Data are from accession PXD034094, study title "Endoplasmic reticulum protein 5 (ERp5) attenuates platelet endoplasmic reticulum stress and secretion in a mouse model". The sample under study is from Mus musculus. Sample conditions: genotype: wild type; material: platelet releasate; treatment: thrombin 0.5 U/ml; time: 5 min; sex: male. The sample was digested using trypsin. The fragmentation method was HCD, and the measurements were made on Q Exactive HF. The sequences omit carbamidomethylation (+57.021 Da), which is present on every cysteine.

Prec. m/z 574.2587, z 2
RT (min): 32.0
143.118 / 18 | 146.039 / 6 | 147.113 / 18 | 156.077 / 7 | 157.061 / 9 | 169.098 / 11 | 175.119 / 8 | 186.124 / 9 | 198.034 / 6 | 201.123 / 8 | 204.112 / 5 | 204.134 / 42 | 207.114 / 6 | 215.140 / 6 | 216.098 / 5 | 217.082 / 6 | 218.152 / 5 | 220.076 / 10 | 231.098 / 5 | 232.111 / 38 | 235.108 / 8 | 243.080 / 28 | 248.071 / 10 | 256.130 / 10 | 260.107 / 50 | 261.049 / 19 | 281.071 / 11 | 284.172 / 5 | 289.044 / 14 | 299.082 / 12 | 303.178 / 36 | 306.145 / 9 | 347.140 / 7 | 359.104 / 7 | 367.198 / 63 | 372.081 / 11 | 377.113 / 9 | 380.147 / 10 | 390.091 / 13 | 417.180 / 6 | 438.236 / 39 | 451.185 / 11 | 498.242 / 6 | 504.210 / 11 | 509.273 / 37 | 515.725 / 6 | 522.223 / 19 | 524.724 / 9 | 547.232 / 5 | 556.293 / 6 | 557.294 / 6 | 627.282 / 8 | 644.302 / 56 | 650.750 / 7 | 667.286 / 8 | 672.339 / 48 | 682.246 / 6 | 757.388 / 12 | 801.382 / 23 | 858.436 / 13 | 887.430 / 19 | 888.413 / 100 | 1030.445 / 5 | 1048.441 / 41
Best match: VCSQ[Deamidated]YAAYGK - almost certain, 99%
Theoretical neutral mass: 1146.5016 Da
Precursor mass error: +1.1 ppm
Cleavages seen: 9 of 9
Protein: Vitamin D-binding protein (Gc, P21614)
Position in protein: 219-228
Precursor neutral mass: 1146.503 Da
Labelled peaks:
143.118 / 18 [none] | 146.039 / 6 [none] | 147.113 / 18 [y1] | 156.077 / 7 [none] | 157.061 / 9 [none] | 169.098 / 11 [none] | 175.119 / 8 [none] | 186.124 / 9 [y2-H2O] | 198.034 / 6 [none] | 201.123 / 8 [none] | 204.112 / 5 [none] | 204.134 / 42 [y2] | 207.114 / 6 [int(YA-CO)] | 215.140 / 6 [none] | 216.098 / 5 [none] | 217.082 / 6 [int(SQ[Deamidated])] | 218.152 / 5 [none] | 220.076 / 10 [int(CS-CO)] | 231.098 / 5 [none] | 232.111 / 38 [a2] | 235.108 / 8 [int(YA)] | 243.080 / 28 [none] | 248.071 / 10 [int(CS)] | 256.130 / 10 [none] | 260.107 / 50 [b2] | 261.049 / 19 [none] | 281.071 / 11 [none] | 284.172 / 5 [none] | 289.044 / 14 [none] | 299.082 / 12 [none] | 303.178 / 36 [none] | 306.145 / 9 [int(YAA)] | 347.140 / 7 [b3] | 359.104 / 7 [int(CSQ[Deamidated]-H2O)] | 367.198 / 63 [y3] | 372.081 / 11 [none] | 377.113 / 9 [int(CSQ[Deamidated])] | 380.147 / 10 [int(SQ[Deamidated]Y)] | 390.091 / 13 [none] | 417.180 / 6 [none] | 438.236 / 39 [y4] | 451.185 / 11 [int(SQ[Deamidated]YA)] | 498.242 / 6 [none] | 504.210 / 11 [none] | 509.273 / 37 [y5] | 515.725 / 6 [y9-H2O++] | 522.223 / 19 [none] | 524.724 / 9 [y9++] | 547.232 / 5 [none] | 556.293 / 6 [none] | 557.294 / 6 [none] | 627.282 / 8 [none] | 644.302 / 56 [none] | 650.750 / 7 [none] | 667.286 / 8 [none] | 672.339 / 48 [y6] | 682.246 / 6 [none] | 757.388 / 12 [none] | 801.382 / 23 [y7] | 858.436 / 13 [none] | 887.430 / 19 [none] | 888.413 / 100 [y8] | 1030.445 / 5 [none] | 1048.441 / 41 [y9]